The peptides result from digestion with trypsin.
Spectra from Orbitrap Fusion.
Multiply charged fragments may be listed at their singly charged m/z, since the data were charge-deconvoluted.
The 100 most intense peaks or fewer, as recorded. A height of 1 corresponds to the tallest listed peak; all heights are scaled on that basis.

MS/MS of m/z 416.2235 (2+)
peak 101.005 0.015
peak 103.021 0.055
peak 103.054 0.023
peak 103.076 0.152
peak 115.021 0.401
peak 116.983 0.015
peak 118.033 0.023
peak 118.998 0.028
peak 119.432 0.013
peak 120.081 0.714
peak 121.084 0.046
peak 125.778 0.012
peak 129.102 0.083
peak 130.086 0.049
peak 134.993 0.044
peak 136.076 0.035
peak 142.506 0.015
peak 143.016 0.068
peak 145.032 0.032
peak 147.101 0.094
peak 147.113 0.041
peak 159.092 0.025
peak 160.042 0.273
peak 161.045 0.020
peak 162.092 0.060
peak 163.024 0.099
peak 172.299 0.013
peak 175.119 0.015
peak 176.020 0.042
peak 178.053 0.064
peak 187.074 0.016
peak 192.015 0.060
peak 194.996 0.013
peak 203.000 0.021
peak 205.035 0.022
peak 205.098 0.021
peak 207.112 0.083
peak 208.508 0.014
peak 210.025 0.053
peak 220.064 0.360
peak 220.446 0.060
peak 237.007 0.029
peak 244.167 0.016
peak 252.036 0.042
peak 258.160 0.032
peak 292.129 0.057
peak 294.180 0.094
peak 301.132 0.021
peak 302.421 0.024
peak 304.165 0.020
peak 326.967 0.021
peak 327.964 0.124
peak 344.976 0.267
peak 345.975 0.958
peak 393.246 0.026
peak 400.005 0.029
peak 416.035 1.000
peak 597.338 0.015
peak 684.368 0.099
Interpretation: FSGFVFK 99%
Chemical formula: C43H58N8O9; Monoisotopic mass: 830.4327 Da; Explained intensity: 22%; Bonds covered: 6 of 6; Measured neutral mass: 830.432 Da; Residues the ladder does not order: none
Peak identities: {"120.081": "imm(F)", "684.368": "y6", "294.180": "y2", "207.112": "a2", "129.102": "y1-H2O", "292.129": "b3", "130.086": "y1-NH3", "121.084": "imm(F) isotope", "147.113": "y1", "393.246": "y3", "304.165": "int(GFV)", "597.338": "y5"}